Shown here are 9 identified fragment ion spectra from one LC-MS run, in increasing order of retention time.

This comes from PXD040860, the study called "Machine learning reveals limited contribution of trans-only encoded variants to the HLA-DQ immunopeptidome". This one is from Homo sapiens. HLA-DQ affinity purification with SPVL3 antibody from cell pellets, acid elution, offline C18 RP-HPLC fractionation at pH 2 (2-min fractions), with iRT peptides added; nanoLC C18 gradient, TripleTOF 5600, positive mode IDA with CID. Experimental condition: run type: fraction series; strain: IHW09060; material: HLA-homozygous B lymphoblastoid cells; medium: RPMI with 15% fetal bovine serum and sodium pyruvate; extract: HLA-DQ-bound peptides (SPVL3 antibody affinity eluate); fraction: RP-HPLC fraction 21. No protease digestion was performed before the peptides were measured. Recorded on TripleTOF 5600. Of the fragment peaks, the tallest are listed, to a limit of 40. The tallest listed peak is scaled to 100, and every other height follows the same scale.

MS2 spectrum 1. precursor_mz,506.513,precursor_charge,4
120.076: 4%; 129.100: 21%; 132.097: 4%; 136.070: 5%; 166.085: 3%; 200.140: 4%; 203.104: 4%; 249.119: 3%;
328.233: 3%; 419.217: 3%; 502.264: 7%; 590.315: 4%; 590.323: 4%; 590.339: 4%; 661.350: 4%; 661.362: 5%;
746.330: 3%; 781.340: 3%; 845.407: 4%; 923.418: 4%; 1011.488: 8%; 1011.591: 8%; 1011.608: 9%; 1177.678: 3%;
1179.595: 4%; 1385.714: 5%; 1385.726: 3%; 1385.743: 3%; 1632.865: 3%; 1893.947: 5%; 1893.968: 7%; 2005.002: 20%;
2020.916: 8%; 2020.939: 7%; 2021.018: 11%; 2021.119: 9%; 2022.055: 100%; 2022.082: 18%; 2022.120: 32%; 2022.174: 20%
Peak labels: 590.315 -> y5, 661.350 -> y6, 746.330 -> b7, 845.407 -> b8, 1632.865 -> b15, 502.264 -> prec-NH3⁴⁺
Sequence: KGSEQESVKEFLAKAKED (probable)
PTMs: none | Molecular formula: C87H143N23O32 | Calculated mass: 2022.0269 Da | Protein: cAMP-dependent protein kinase catalytic subunit alpha (PRKACA, P17612) | Location: 9-26 | Measured neutral mass: 2022.023 Da

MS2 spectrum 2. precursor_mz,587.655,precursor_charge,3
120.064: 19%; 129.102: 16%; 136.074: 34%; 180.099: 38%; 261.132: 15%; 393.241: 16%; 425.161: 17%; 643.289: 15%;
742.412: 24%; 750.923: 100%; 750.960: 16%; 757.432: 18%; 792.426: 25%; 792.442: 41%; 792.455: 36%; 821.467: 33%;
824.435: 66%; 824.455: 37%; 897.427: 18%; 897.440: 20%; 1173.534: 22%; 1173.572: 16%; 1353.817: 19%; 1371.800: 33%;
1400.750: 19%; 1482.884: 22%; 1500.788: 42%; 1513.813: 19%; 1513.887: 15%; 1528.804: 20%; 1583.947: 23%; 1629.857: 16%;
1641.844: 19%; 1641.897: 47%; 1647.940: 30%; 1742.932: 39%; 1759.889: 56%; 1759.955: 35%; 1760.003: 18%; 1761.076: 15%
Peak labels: 120.064 -> y1, 1371.800 -> y12, 1500.788 -> y13, 750.923 -> y13²⁺, 824.435 -> y14²⁺, 261.132 -> b2, 1400.750 -> b12, 1513.813 -> b13, 757.432 -> b13²⁺, 1641.897 -> b14, 821.467 -> b14²⁺, 1353.817 -> y12-H2O, 742.412 -> y13-NH3²⁺, 1629.857 -> y14-H2O, 792.442 -> y14-CH4SO²⁺
Sequence: IM[Oxidation]EIQPFRRAAAIQT (probable)
PTMs: oxidation on M2 | Molecular formula: C77H129N23O22S | Calculated mass: 1759.9403 Da | Protein: Semaphorin-7A (SEMA7A, O75326) | Location: 453-467 | Measured neutral mass: 1759.943 Da

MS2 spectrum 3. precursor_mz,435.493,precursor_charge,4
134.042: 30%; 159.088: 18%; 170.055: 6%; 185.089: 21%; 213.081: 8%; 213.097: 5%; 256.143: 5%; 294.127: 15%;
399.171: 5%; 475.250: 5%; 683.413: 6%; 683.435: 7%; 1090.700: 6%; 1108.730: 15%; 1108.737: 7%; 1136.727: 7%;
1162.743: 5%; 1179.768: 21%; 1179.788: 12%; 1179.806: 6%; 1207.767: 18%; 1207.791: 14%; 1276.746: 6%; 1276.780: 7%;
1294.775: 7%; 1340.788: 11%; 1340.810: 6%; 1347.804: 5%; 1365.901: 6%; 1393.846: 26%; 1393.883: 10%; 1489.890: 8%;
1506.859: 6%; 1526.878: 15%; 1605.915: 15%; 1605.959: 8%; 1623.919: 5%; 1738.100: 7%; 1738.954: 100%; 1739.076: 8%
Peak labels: 134.042 -> y1, 1340.810 -> y12, 1526.878 -> y13, 1623.919 -> y14, 213.081 -> b2, 399.171 -> b3, 1506.859 -> b13, 1605.915 -> b14, 185.089 -> a2, 1738.954 -> prec
Sequence: DPWAVSPRRKLISVD (probable)
PTMs: none | Molecular formula: C78H127N23O22 | Calculated mass: 1737.9526 Da | Protein: Interleukin-21 receptor (IL21R, Q9HBE5) | Location: 165-179 | Measured neutral mass: 1737.943 Da

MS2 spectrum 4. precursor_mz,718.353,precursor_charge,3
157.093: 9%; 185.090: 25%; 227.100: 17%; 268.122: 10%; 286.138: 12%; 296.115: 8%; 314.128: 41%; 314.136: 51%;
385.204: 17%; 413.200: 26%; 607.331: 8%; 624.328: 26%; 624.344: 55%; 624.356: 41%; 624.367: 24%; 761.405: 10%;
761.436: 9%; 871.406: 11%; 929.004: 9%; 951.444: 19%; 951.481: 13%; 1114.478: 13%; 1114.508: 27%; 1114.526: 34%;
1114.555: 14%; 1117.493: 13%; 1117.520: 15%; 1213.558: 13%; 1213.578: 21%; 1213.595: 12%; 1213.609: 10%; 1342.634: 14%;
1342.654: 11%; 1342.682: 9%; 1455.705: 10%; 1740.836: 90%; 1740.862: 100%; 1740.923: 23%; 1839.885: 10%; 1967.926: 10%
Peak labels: 624.344 -> y6, 761.405 -> y7, 951.444 -> y9, 1114.508 -> y10, 1213.578 -> y11, 1342.634 -> y12, 1455.705 -> y13, 1740.836 -> y16, 1839.885 -> y17, 185.090 -> b2, 314.136 -> b3, 413.200 -> b4, 286.138 -> a3, 385.204 -> a4, 227.100 -> internal-PE
Sequence: SPEVPSTLEVYSCHPPRSPA (confident)
PTMs: none | Molecular formula: C94H145N25O31S | Calculated mass: 2152.0259 Da | Protein: Interleukin-21 receptor (IL21R, Q9HBE5) | Location: 307-326 | Measured neutral mass: 2152.037 Da

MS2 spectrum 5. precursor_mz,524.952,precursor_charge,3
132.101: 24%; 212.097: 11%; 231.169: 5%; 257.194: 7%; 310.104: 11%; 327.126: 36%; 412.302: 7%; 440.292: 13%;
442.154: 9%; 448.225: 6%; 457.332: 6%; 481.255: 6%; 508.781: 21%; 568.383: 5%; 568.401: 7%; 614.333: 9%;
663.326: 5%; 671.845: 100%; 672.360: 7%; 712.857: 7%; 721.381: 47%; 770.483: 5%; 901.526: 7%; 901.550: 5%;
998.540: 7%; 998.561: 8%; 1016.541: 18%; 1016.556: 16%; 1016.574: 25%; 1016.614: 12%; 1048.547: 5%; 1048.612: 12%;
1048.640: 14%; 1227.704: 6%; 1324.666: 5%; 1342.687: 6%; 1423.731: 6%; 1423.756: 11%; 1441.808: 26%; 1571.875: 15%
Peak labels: 132.101 -> y1, 231.169 -> y2, 440.292 -> b4, 568.401 -> b5, 770.483 -> b7, 901.526 -> b8, 1016.556 -> b9, 508.781 -> b9²⁺, 614.333 -> b11²⁺, 1342.687 -> b12, 671.845 -> b12²⁺, 721.381 -> b13²⁺, 998.540 -> b9-H2O, 1324.666 -> b12-H2O, 663.326 -> b12-NH3²⁺, 1423.731 -> b13-H2O, 712.857 -> b13-NH3²⁺, 412.302 -> a4, 327.126 -> internal-DPN, 442.154 -> internal-DPND
Sequence: RGLLKTTMDPNDVI (confident)
PTMs: none | Molecular formula: C67H117N19O22S | Calculated mass: 1571.8341 Da | Protein: Beta-1,4-glucuronyltransferase 1 (B4GAT1, O43505) | Location: 83-96 | Measured neutral mass: 1571.834 Da

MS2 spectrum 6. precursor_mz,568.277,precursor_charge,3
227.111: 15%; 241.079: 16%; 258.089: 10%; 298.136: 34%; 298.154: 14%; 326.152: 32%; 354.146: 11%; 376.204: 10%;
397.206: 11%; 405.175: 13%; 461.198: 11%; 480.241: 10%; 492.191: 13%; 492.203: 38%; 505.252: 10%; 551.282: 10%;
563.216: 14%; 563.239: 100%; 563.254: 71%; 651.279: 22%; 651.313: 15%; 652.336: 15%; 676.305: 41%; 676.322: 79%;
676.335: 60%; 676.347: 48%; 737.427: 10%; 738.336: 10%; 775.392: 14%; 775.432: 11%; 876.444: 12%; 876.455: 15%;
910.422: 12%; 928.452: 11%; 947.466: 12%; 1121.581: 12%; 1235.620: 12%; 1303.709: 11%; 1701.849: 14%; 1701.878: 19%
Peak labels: 405.175 -> y3, 492.203 -> y4, 563.239 -> y5, 676.322 -> y6, 775.392 -> y7, 876.444 -> y8, 947.466 -> y9, 241.079 -> b2-H2O, 738.336 -> b7-H2O, 910.422 -> b9-H2O, 298.136 -> internal-EPA, 397.206 -> internal-PAEV
Sequence: EEPAEVTATVLASRDD (probable)
PTMs: none | Molecular formula: C70H115N19O30 | Calculated mass: 1701.8057 Da | Protein: Intercellular adhesion molecule 3 (ICAM3, P32942) | Location: 168-183 | Measured neutral mass: 1701.809 Da

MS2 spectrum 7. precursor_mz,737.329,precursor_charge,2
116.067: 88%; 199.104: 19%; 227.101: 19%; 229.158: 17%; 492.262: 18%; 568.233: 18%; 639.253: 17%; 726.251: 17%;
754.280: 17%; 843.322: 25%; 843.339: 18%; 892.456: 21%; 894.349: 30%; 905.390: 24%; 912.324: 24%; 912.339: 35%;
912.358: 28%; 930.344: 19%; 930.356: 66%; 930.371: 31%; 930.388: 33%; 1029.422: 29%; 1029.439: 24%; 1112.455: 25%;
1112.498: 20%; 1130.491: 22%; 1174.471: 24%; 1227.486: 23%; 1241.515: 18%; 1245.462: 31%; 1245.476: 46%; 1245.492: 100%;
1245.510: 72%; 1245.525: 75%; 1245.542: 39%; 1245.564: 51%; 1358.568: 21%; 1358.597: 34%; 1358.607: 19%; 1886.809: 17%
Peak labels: 116.067 -> y1, 229.158 -> y2, 639.253 -> b6, 843.322 -> b8, 930.356 -> b9, 1029.422 -> b10, 1130.491 -> b11, 1245.492 -> b12, 1358.568 -> b13, 912.339 -> b9-H2O, 1112.455 -> b11-H2O, 1227.486 -> b12-H2O, 568.233 -> internal-PPEED
Sequence: APPEEDCTSVTDLP (confident)
PTMs: none | Molecular formula: C61H96N14O26S | Calculated mass: 1472.6341 Da | Protein: CD44 antigen (CD44, P16070) | Location: 123-136 | Measured neutral mass: 1472.643 Da

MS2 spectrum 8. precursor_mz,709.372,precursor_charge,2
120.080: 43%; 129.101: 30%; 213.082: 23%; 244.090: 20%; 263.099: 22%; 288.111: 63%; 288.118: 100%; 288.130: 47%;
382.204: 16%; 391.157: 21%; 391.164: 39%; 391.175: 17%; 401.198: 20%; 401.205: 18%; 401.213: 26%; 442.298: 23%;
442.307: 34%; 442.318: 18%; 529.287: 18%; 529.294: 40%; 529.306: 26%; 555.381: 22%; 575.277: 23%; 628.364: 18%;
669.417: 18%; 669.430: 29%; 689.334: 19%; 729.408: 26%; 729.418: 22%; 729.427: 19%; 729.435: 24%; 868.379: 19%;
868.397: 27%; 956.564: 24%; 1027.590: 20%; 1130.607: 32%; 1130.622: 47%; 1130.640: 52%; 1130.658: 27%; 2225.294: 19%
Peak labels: 288.118 -> y3, 401.205 -> y4, 529.294 -> y5, 628.364 -> y6, 729.418 -> y7, 956.564 -> y9, 1027.590 -> y10, 263.099 -> b2, 391.164 -> b3, 689.334 -> b6, 1130.622 -> b10, 442.307 -> internal-LTVK, 120.080 -> immonium F
Sequence: FDQANLTVKLPDG (confident)
PTMs: none | Molecular formula: C63H100N16O21 | Calculated mass: 1416.7249 Da | Protein: Galectin-1 (LGALS1, P09382) | Location: 92-104 | Measured neutral mass: 1416.729 Da

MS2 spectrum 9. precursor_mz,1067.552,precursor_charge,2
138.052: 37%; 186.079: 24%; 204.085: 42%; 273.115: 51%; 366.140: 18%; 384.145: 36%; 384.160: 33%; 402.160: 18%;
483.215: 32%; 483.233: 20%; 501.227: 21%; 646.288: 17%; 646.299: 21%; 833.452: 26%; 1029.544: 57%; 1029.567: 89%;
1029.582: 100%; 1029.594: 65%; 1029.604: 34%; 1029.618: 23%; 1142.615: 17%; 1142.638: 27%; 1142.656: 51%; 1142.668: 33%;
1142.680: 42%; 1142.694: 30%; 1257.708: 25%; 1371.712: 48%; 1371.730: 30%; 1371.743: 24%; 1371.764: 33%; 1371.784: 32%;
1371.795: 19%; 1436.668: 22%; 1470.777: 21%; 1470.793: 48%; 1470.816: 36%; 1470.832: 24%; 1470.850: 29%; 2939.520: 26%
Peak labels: 833.452 -> y8, 1029.567 -> y10, 1142.656 -> y11, 1257.708 -> y12, 1371.730 -> y13, 1470.793 -> y14, 402.160 -> b4, 501.227 -> b5, 384.145 -> b4-H2O, 483.215 -> b5-H2O, 646.288 -> b6-H2O, 273.115 -> internal-SGQ
Sequence: ESGQVYVNDLPVNSGVTRIS (probable)
PTMs: none | Molecular formula: C91H148N26O33 | Calculated mass: 2133.0702 Da | Protein: Glycoprotein integral membrane protein 1 (GINM1, Q9NU53) | Location: 68-87 | Measured neutral mass: 2133.089 Da